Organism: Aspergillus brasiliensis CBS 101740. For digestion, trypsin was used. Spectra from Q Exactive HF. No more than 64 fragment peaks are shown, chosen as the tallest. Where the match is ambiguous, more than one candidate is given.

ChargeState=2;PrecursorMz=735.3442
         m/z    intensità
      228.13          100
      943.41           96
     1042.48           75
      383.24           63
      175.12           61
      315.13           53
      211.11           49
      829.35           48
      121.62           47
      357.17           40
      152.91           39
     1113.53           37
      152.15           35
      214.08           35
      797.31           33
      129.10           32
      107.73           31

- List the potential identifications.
  LNEAVNSDEDHVK
Chance of being right: 99%

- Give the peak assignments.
  129.10 is y1-H2O; 211.11 is b2-NH3; 228.13 is b2; 315.13 is NEA internal; 357.17 is b3; 383.24 is y3; 943.41 is y8; 1042.48 is y9